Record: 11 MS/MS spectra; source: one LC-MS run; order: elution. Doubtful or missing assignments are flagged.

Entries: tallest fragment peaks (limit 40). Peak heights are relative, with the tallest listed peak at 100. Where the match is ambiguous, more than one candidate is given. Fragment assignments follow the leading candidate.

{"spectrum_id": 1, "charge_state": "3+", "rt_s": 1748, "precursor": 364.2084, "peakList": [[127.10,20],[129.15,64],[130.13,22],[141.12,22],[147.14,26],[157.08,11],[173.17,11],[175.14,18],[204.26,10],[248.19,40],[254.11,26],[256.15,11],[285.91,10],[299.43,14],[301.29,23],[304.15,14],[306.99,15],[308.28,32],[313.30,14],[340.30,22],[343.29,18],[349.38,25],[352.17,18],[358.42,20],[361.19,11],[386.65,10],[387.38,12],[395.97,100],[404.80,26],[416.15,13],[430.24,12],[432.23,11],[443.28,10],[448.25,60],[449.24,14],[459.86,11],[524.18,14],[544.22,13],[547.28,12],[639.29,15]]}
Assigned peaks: 129.15 [y1-18], 147.14 [y1], 173.17 [b1], 248.19 [y2], 301.29 [b2], 343.29 [y3-18], 358.42 [precursor-18^3], 361.19 [y3], 395.97 [y7^2], 416.15 [b3], 448.25 [y4], 449.24 [y4+i], 459.86 [y8^2], 544.22 [b4], 547.28 [y5]
Candidate: [Carbamidomethyl]-DKDKVSLTK
Confidence in the match: likely
Runners-up: none

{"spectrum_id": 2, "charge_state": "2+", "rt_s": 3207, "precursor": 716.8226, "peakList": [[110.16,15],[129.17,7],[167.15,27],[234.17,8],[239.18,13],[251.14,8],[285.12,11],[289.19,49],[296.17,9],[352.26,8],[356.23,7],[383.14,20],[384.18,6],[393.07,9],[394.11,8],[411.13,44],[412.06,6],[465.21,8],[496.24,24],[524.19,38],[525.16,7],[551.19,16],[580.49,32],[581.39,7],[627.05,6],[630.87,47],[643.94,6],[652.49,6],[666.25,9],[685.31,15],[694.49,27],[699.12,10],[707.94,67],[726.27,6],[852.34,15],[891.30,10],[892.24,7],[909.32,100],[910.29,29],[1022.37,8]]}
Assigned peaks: 110.16 [imm H], 129.17 [y1-18], 167.15 [a1], 234.17 [y2], 296.17 [b2], 383.14 [a3], 393.07 [b3-18], 411.13 [b3], 412.06 [b3+i], 465.21 [y4], 627.05 [b5], 643.94 [b11^2], 707.94 [precursor-18^2], 726.27 [b6], 1022.37 [y9]
Candidate: [Carbamidomethyl]-HTDTDVLEAC[Carbamidomethyl]SK
Confidence in the match: toss-up
Runners-up: HTD[Carbamidomethyl]TDVLEAC[Carbamidomethyl]SK - long shot; H[Carbamidomethyl]TDTDVLEAC[Carbamidomethyl]SK - long shot

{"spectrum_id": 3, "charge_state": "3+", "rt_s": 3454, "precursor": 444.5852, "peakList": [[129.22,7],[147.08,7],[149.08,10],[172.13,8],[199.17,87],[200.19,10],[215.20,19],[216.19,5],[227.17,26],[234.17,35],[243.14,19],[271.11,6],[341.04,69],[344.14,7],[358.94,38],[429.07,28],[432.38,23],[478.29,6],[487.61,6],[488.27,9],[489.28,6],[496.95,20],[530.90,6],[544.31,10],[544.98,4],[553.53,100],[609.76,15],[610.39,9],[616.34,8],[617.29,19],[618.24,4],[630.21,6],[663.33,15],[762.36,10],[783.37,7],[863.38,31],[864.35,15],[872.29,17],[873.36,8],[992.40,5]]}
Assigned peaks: 129.22 [y1-18], 147.08 [y1], 199.17 [a2], 227.17 [b2], 234.17 [y2], 432.38 [y7^2], 478.29 [y4], 496.95 [y8^2], 544.31 [y9-18^2], 553.53 [y9^2], 609.76 [y10^2], 663.33 [y5], 762.36 [y6], 863.38 [y7], 864.35 [y7+i], 992.40 [y8]
Candidate: LILETVK[Carbamidomethyl]EDSK
Confidence in the match: likely
Runners-up: none

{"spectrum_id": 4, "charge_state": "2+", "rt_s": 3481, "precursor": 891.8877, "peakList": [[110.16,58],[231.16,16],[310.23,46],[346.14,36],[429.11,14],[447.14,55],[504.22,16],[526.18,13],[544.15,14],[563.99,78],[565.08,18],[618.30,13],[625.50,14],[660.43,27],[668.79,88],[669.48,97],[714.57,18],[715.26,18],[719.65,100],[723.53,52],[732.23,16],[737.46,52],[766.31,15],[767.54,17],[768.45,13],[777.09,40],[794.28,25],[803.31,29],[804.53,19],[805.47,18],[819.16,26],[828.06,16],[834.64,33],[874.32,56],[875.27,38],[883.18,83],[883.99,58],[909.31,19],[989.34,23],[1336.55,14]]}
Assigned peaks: 110.16 [imm H], 231.16 [b2], 310.23 [y2], 346.14 [b3], 429.11 [b4-18 or y3-18], 447.14 [y3 or b4], 504.22 [y4], 526.18 [b5-18], 544.15 [b5], 563.99 [y10^2], 618.30 [y5], 668.79 [y12^2 or b13^2], 715.26 [y6-17], 719.65 [y13^2], 732.23 [y6], 737.46 [b14^2], 766.31 [a7], 777.09 [y14^2], 794.28 [b7], 803.31 [y7], 834.64 [y15^2], 874.32 [y8], 875.27 [y8+i], 883.18 [precursor-18^2], 909.31 [b8], 989.34 [y9], 1336.55 [y12 or b13]
Candidate: DDDTPLHDAANNGHYK
Confidence in the match: near certain
Runners-up: none

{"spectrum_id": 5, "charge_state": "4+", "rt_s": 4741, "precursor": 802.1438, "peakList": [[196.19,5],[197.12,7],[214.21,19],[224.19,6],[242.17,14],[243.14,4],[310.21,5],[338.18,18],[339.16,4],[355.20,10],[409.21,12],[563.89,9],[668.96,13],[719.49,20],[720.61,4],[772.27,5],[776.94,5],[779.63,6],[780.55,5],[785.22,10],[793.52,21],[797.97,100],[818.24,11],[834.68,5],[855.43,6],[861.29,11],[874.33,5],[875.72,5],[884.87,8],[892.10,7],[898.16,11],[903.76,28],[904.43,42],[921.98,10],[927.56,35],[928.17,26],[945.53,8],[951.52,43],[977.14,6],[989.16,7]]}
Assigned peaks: 214.21 [a2], 242.17 [b2], 310.21 [y2], 338.18 [b3-17], 355.20 [b3], 409.21 [b4-17], 563.89 [y10^2], 668.96 [y12^2], 719.49 [y13^2], 776.94 [y14^2], 785.22 [y21^3 or y7-18], 797.97 [precursor-18^4], 818.24 [y22^3 or b16-18^2], 834.68 [y15^2], 861.29 [y23^3], 874.33 [y8], 884.87 [b17^2 or y24^3], 892.10 [y16^2], 903.76 [y25^3], 927.56 [y26^3], 951.52 [y27^3], 977.14 [y18^2]
Candidate: QLLAAGAEVNTK[Carbamidomethyl]GLDDDTPLHDAANNGHYK
Confidence in the match: toss-up
Runners-up: QLLAAGAE[Carbamidomethyl]VNTKGLDDDTPLHDAANNGHYK - long shot

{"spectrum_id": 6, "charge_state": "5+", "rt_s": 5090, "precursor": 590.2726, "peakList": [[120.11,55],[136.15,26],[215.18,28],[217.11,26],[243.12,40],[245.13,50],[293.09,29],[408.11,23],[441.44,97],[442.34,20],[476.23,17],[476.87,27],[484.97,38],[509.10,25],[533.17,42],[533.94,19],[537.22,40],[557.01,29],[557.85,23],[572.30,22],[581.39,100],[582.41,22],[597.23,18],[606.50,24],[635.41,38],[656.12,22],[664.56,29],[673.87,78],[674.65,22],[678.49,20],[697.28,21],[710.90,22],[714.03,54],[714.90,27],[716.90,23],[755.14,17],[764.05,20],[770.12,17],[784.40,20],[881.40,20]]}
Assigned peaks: 120.11 [imm F], 136.15 [imm Y], 217.11 [a2], 245.13 [b2], 408.11 [b3], 533.17 [y9^2], 537.22 [b4], 581.39 [y10^2], 597.23 [y15^3], 635.41 [y16^3], 673.87 [y17^3], 716.90 [y18^3], 755.14 [y19^3]
Candidate: DEYEFDEDDEQDRVPPVDDKHLLK picked at isotope +1
Confidence in the match: very likely
Runners-up: none

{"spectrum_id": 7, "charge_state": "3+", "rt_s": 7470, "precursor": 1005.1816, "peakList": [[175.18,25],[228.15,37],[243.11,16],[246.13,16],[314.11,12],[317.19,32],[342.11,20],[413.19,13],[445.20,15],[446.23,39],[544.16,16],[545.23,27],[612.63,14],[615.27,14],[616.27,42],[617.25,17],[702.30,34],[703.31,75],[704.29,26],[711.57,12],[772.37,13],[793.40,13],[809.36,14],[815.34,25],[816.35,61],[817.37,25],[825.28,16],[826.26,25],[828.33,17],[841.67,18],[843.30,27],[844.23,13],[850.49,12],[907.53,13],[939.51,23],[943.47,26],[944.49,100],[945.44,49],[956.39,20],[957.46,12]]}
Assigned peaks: 175.18 [y1], 228.15 [b2], 246.13 [y2], 314.11 [a3], 317.19 [y3], 342.11 [b3], 446.23 [y4], 545.23 [y5], 615.27 [a6], 616.27 [y6], 617.25 [y6+i], 703.31 [y7], 704.29 [y7+i], 772.37 [b7], 815.34 [a8], 816.35 [y8], 817.37 [y8+i], 825.28 [b8-18], 826.26 [b8-17], 843.30 [b8], 844.23 [b8+i], 939.51 [b9-17], 944.49 [y9], 945.44 [y9+i], 956.39 [b9], 957.46 [b9+i]
Candidate: VQNTSLEAIVQNASSDNQGIQLSAVQ[Deamidated]AAR
Confidence in the match: very likely
Runners-up: VQNTSLEAIVQNASSDNQGIQLSAVQAAR picked at isotope +1 - long shot

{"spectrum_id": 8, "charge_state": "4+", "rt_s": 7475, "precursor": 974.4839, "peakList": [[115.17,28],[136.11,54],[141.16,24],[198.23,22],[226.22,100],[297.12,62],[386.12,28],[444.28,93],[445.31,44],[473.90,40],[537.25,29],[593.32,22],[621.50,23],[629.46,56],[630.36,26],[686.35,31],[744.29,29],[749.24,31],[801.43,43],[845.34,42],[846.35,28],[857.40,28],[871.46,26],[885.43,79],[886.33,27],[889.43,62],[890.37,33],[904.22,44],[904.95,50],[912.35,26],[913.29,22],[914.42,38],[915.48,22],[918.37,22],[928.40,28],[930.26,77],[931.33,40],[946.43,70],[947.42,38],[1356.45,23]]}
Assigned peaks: 136.11 [imm Y], 141.16 [b2-18^2], 444.28 [y4], 473.90 [b7^2], 629.46 [y6], 630.36 [y6+i], 744.29 [y7], 845.34 [b6], 846.35 [b6+i], 857.40 [y8], 871.46 [y16^2], 885.43 [y23^3], 918.37 [a7], 928.40 [b7-18], 946.43 [b7], 947.42 [b7+i]
Candidate: [Carbamidomethyl]-KILC[Carbamidomethyl]C[Carbamidomethyl]ITPQAPQC[Carbamidomethyl]YAEYVTYTGSYLLDGKPLSK
Confidence in the match: long shot
Runners-up: K[Carbamidomethyl]ILC[Carbamidomethyl]C[Carbamidomethyl]ITPQAPQC[Carbamidomethyl]YAEYVTYTGSYLLDGKPLSK - long shot

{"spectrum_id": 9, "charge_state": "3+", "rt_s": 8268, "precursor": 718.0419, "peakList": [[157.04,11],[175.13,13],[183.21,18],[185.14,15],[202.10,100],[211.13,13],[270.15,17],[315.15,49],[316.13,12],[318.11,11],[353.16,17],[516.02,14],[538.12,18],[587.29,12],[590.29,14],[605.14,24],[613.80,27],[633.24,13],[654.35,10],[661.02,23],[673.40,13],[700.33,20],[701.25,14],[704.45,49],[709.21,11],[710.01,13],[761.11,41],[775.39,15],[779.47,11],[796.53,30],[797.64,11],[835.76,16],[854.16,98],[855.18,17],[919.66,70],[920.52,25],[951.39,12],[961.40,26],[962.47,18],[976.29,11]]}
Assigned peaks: 157.04 [y1-18], 175.13 [y1], 202.10 [b2], 270.15 [y2-18], 315.15 [b3], 538.12 [y9^2], 587.29 [y10^2 or b11-18^2], 590.29 [y5], 661.02 [y11^2], 704.45 [y12^2], 761.11 [y13^2], 775.39 [y6], 796.53 [y14^2], 854.16 [y15^2], 919.66 [y16^2], 961.40 [y8 or b9-18], 976.29 [y17^2]
Candidate: SNLMDAISFVLGEK[Carbamidomethyl]TSNLR
Confidence in the match: likely
Runners-up: none

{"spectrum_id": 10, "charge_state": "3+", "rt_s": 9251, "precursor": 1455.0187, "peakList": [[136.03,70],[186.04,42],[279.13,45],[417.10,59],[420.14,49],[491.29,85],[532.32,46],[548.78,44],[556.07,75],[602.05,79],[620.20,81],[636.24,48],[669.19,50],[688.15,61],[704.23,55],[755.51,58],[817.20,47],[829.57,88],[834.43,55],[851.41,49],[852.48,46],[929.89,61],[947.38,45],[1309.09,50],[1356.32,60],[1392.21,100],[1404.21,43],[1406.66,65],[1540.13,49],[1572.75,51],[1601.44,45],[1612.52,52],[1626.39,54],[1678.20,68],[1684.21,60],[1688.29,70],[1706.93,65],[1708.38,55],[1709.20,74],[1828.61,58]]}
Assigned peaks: 136.03 [imm Y], 417.10 [b4-18], 620.20 [b6], 704.23 [y6], 834.43 [b8], 851.41 [y7], 947.38 [b9], 1708.38 [y29^2]
Candidate: EAAYNAITLPEEFHDFDQPLPDLDDIDVAQQFSLNQSR picked at isotope +1
Confidence in the match: toss-up
Runners-up: none

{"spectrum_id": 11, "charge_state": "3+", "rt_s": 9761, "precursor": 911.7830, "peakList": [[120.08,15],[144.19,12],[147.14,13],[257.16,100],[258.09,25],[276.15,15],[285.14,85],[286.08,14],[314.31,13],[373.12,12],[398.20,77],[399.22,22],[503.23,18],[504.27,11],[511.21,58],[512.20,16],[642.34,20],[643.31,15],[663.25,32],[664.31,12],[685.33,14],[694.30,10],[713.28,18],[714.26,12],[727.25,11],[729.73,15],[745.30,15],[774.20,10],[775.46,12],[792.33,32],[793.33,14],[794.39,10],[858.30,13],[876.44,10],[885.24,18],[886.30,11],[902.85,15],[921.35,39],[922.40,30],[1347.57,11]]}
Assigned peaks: 147.14 [y1], 257.16 [a2], 276.15 [y2], 285.14 [b2], 398.20 [b3], 399.22 [b3+i], 503.23 [y5], 511.21 [b4], 512.20 [b4+i], 642.34 [b5], 663.25 [y6], 664.31 [y6+i], 694.30 [b13^2], 713.28 [b6], 729.73 [b14^2], 774.20 [y7-18], 792.33 [y7], 793.33 [y7+i], 921.35 [y8], 1347.57 [y12]
Candidate: [Carbamidomethyl]-NILIMAGDEASTIAEIIEEC[Carbamidomethyl]GGLEK
Confidence in the match: likely
Runners-up: none

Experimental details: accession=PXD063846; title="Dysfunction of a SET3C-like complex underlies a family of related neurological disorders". Species: Mus musculus. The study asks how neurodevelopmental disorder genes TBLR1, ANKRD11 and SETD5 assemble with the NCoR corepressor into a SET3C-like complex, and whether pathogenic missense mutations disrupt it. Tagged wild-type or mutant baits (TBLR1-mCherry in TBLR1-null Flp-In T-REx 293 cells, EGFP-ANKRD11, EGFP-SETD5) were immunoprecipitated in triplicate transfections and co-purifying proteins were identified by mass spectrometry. Proteins were proteolysed with trypsin. Ions fragmented via HCD. Fragments were measured at unit resolution, so match them within 0.5 m/z.